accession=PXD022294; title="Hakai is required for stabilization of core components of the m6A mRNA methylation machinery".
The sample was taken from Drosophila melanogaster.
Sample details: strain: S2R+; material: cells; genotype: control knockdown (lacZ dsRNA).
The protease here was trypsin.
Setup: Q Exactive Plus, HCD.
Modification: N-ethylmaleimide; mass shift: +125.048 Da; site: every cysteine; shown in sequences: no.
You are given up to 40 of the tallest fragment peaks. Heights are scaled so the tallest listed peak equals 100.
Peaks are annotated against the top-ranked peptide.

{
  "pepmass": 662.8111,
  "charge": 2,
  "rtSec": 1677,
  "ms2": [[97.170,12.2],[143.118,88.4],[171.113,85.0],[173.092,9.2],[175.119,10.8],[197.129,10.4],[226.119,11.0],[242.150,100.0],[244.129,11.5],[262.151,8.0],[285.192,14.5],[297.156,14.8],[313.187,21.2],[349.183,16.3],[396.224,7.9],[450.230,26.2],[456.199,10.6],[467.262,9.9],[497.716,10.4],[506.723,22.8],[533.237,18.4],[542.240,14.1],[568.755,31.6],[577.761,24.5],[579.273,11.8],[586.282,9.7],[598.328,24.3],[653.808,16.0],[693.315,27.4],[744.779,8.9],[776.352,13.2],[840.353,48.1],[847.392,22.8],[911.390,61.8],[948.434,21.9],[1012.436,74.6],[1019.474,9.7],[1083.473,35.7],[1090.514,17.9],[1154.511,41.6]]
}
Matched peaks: 175.119 y1, 262.151 y2, 349.183 y3, 450.230 y4, 579.273 y5, 693.315 y6, 840.353 y7, 911.390 y8, 456.199 y8 2+, 1012.436 y9, 506.723 y9 2+, 1083.473 y10, 542.240 y10 2+, 1154.511 y11, 577.761 y11 2+, 171.113 b2, 242.150 b3, 313.187 b4, 776.352 y7-CH4SO, 847.392 y8-CH4SO, 948.434 y9-CH4SO, 497.716 y9-H2O 2+, 1019.474 y10-CH4SO, 533.237 y10-H2O 2+, 1090.514 y11-CH4SO, 568.755 y11-H2O 2+, 396.224 b5-H2O, 467.262 b6-H2O, 143.118 a2, 285.192 a4, 653.808 precursor-H2O 2+, 173.092 AT internal, 226.119 AAT-H2O internal, 244.129 AAT internal
First choice: AVAATAM(ox)NETSSR
Match probability: 99%
Close rivals: none
Chemical formula: C51H89N17O22S
Precursor mass error: -0.9 ppm
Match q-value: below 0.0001